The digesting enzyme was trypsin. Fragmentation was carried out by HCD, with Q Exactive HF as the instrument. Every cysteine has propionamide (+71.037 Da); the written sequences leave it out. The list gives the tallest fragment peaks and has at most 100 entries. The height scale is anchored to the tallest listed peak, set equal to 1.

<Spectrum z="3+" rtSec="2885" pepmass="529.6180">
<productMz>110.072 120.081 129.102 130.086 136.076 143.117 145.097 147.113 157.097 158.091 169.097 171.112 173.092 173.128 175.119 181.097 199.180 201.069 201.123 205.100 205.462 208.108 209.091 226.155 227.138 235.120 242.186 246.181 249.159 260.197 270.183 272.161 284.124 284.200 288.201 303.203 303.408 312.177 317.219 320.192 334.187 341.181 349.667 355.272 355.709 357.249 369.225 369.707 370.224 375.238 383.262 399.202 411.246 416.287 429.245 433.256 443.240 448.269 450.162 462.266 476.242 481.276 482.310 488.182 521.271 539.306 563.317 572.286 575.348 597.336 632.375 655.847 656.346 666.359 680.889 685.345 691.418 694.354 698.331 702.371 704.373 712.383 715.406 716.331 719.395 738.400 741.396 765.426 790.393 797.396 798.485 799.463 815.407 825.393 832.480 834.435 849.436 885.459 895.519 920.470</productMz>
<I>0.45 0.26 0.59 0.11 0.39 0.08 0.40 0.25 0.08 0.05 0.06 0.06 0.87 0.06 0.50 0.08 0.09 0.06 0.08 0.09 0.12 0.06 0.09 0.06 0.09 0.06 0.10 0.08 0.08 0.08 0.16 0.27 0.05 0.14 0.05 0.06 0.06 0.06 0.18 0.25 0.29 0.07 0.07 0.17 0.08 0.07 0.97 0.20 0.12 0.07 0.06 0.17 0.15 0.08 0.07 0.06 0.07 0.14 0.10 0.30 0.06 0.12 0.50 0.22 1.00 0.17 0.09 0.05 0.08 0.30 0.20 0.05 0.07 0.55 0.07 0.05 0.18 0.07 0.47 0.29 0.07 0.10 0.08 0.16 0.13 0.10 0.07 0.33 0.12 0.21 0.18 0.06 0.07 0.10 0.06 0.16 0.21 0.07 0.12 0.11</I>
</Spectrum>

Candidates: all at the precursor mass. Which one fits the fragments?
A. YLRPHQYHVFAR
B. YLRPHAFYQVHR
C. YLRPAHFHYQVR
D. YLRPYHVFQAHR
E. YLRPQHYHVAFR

B, YLRPHAFYQVHR.

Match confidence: 99%
Marked peaks: 175.12 y1, 312.18 y2, 411.25 y3, 539.31 y4, 702.37 y5, 849.44 y6, 920.47 y7, 655.85 y10 2+, 712.38 y11 2+, 433.26 b3, 334.19 b5 2+, 738.40 b6, 369.71 b6 2+, 443.24 b7 2+, 158.09 y1-NH3, 685.35 y5-NH3, 249.16 a2, 110.07 imm(H), 120.08 imm(F), 136.08 imm(Y), 656.35 y10 2+ isotope